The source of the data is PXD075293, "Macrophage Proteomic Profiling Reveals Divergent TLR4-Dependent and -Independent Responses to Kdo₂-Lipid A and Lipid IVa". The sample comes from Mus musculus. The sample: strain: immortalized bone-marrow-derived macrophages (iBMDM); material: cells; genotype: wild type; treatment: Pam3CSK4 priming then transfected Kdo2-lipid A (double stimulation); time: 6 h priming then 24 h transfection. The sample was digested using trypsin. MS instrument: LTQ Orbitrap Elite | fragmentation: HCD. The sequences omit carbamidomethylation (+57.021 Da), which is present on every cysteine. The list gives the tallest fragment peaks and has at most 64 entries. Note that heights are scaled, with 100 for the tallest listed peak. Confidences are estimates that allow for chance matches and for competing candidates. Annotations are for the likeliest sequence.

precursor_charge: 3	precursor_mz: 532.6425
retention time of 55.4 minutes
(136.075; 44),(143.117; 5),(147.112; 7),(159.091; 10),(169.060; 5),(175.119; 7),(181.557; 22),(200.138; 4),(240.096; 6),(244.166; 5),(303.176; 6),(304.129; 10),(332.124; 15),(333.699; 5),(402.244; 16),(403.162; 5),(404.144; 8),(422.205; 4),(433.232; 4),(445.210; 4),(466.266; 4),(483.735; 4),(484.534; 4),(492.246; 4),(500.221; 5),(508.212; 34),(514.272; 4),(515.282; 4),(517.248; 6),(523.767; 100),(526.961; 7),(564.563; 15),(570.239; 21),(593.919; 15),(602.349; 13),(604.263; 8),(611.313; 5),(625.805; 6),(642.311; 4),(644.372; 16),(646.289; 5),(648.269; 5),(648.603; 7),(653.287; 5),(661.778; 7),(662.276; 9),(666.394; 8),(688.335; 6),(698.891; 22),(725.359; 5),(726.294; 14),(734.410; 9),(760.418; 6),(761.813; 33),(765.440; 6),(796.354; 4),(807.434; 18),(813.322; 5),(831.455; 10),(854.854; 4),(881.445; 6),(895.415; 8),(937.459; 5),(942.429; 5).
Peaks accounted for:
147.112 y1
200.138 b2
333.699 b8²⁺
466.266 y15³⁺
526.961 parent-NH3³⁺
666.394 b8
698.891 y15²⁺
734.410 y16²⁺
760.418 y7
831.455 y8
Suggested sequence: KAPGVAAAVAEDAGLKK
Conf.: 90%
Mods: none
Mass error: +0.9 ppm
Bonds covered: 6 of 16